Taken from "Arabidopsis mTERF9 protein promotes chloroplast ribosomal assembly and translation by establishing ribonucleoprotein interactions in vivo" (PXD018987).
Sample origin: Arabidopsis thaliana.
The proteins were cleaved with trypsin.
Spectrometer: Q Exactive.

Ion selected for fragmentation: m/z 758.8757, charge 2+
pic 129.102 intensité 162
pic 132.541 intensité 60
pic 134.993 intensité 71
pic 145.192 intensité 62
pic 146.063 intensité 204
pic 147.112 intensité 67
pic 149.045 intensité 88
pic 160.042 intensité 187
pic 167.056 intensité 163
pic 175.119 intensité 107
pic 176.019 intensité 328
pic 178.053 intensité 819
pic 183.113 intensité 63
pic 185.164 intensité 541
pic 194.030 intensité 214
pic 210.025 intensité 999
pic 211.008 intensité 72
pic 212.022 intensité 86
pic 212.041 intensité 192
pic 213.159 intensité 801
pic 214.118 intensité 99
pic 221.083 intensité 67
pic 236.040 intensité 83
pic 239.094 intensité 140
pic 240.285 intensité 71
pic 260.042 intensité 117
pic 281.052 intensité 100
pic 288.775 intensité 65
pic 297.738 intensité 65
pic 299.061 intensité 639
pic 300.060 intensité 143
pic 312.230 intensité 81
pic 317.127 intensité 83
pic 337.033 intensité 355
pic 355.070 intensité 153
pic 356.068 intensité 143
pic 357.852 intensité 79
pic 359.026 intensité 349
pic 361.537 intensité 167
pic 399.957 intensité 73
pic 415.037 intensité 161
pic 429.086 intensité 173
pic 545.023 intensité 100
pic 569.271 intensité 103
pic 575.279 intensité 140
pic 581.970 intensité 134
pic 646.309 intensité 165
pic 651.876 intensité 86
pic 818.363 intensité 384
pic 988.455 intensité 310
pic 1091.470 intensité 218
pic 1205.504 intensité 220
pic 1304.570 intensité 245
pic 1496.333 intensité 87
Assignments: 147.11 -> y1, 575.28 -> y5, 646.31 -> y6, 818.36 -> y8, 988.46 -> y10, 1091.47 -> y11, 1205.50 -> y12, 1304.57 -> y13, 213.16 -> b2, 312.23 -> b3, 129.10 -> y1-H2O, 569.27 -> b6-NH3, 185.16 -> a2, 317.13 -> int(VNC)
Interpretation: IVVNCGIGDAAQNDK
Probability: 0.99
Other possibilities: nothing close
PTMs: none | Chemical formula: C62H105N19O23S | Theoretical neutral mass: 1515.7351 Da | Bonds covered: 8 of 14 | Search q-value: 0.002 | Species: Arabidopsis thaliana | Measured neutral mass: 1515.737 Da